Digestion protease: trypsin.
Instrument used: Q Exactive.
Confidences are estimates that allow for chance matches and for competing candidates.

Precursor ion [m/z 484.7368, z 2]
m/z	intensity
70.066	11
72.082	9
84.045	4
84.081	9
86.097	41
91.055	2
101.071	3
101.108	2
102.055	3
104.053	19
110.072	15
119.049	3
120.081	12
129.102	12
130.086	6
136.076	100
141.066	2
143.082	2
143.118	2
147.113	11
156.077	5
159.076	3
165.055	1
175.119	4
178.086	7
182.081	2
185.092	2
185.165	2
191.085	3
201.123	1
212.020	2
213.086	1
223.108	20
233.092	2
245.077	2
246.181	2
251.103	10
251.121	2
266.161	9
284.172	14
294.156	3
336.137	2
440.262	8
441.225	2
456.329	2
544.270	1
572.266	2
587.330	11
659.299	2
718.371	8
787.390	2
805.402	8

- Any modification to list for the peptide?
  Negative.

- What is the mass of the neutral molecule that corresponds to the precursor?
  Subtract 1.00728 from the m/z and multiply the result by 2: 967.459 Da.

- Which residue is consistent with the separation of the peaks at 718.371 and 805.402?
  The residue mass of serine (S) is 87.032, which matches the gap of 87.031.

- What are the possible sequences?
  YSMFGVHK
Certainty: secure, 99%

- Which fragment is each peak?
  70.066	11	?
72.082	9	immonium V
84.045	4	?
84.081	9	immonium K-NH3
86.097	41	?
91.055	2	?
101.071	3	?
101.108	2	immonium K
102.055	3	?
104.053	19	immonium M
110.072	15	immonium H
119.049	3	?
120.081	12	immonium F
129.102	12	y1-H2O+
130.086	6	y1-NH3+
136.076	100	immonium Y
141.066	2	?
143.082	2	?
143.118	2	?
147.113	11	y1+
156.077	5	?
159.076	3	?
165.055	1	?
175.119	4	?
178.086	7	?
182.081	2	?
185.092	2	?
185.165	2	?
191.085	3	?
201.123	1	?
212.020	2	?
213.086	1	?
223.108	20	a2+
233.092	2	b2-H2O+
245.077	2	?
246.181	2	?
251.103	10	b2+
251.121	2	?
266.161	9	y2-H2O+
284.172	14	y2+
294.156	3	int(GVH)
336.137	2	int(MFG)
440.262	8	y4+
441.225	2	int(FGVH)
456.329	2	?
544.270	1	?
572.266	2	?
587.330	11	y5+
659.299	2	?
718.371	8	y6+
787.390	2	y7-H2O+
805.402	8	y7+